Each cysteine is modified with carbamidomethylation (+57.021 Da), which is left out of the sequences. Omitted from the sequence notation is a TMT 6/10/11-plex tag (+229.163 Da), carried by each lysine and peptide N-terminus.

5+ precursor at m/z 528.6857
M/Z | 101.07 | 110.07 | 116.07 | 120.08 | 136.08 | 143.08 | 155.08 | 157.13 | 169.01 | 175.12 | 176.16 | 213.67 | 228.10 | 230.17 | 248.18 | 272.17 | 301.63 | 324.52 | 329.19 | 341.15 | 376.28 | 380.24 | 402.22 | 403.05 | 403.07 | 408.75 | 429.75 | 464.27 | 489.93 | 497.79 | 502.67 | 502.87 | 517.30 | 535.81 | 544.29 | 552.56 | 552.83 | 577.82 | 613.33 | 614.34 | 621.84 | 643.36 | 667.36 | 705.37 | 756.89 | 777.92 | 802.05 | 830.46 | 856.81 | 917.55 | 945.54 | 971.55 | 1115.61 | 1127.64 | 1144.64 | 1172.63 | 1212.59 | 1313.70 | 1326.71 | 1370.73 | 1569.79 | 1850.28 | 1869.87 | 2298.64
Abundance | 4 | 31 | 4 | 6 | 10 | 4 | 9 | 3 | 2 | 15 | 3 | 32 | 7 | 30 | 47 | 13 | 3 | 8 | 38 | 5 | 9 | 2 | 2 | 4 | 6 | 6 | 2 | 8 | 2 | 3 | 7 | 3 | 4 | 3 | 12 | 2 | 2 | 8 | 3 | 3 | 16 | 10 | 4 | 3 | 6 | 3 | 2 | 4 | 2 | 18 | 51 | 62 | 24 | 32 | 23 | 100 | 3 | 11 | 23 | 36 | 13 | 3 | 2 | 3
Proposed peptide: GDKGEP(ox)GGPGADGVP(ox)GKDGPR [75%]; alternatively something unlisted [25%]
Annotation: 155.08 is internal-GP | 175.12 is y1 | 228.10 is internal-P(ox)GG | 230.17 is whole tag | 272.17 is y2 | 324.52 is y7+++ | 329.19 is y3 | 341.15 is internal-PGAD | 380.24 is b3++ | 402.22 is b2 | 408.75 is b4++ | 429.75 is y6++ | 464.27 is b5-H2O++ | 489.93 is y13+++ | 535.81 is y8++ | 577.82 is b8-H2O++ | 613.33 is y10-NH3++ | 621.84 is y10++ | 643.36 is internal-P(ox)GKD | 756.89 is b12++ | 917.55 is a5 | 945.54 is b5 | 971.55 is y7 | 1115.61 is b7 | 1127.64 is y9 | 1144.64 is a8 | 1172.63 is b8 | 1313.70 is y11 | 1326.71 is b10 | 1370.73 is y12 | 1569.79 is b13

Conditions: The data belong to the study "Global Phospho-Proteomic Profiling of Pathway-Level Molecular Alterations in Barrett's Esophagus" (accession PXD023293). The sample under study is from Homo sapiens. Recorded for this sample: material: esophageal biopsy; multiplexed: Barrett's esophagus, paired adjacent normal and non-Barrett's control biopsies. The peptides come from proteins digested with trypsin. Instrument | Q Exactive HF-X. The peak lists were processed by MaxQuant, which moves fragments of known charge to their 1+ m/z.